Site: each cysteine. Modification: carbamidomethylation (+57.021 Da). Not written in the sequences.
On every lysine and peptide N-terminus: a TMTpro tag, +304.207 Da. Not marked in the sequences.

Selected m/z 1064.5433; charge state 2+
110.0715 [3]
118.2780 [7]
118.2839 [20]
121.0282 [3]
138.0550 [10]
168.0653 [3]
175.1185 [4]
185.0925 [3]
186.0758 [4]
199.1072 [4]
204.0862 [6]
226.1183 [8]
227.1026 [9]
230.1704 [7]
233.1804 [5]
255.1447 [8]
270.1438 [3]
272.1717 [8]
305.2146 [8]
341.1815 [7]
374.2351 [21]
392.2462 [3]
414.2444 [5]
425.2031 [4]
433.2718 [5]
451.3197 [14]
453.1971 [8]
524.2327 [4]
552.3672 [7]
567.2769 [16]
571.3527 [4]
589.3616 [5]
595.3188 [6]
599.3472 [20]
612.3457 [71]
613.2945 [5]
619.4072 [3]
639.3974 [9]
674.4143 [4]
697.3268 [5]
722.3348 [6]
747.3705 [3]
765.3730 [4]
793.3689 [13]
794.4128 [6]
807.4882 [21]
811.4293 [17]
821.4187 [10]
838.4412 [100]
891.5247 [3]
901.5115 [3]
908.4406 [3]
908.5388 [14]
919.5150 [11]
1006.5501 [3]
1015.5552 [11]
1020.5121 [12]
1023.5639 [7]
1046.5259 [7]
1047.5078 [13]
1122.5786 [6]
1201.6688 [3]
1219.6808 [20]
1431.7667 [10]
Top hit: S[Phospho]PQPDPVDTPASTK, probability 99%
Mods: phosphorylation on S1
Chemical formula: C77[13C]14H149N18[15N]4O33P
Theoretical neutral mass: 2127.0746 Da
Matched intensity: 27%
Protein: Proliferation marker protein Ki-67 (MKI67, P46013)
Protein's organism: Homo sapiens
Precursor neutral mass: 2127.072 Da
Residues the ladder does not order: S1-Q3, P4-D5, P6-V7, P10-A11
Labelled peaks:
270.1438	int. TPA
305.2146	intact tag
451.3197	y1
524.2327	int. PDPVD
552.3672	y2
599.3472	b3-H3PO4
639.3974	y3
697.3268	b3
807.4882	y5
811.4293	b5-H3PO4
908.5388	y6
1015.5552	prec-H3PO4^2
1023.5639	y7
1122.5786	b8-H3PO4
1201.6688	y9-H2O
1219.6808	y9
1431.7667	y11

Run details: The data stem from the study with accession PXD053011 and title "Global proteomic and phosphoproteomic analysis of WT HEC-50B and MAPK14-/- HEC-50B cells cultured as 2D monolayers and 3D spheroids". Organism: Homo sapiens. The sample: strain: HEC-50B; material: cells; time: 12 days culture; extract: phosphopeptides (Fe-NTA enrichment); mixed conditions: wild type and MAPK14 knockout, 2D monolayer and 3D spheroid; fraction: 1. Peptides were generated by digestion with trypsin. The mass spectrometer used was Orbitrap Exploris 480, with HCD as the fragmentation method.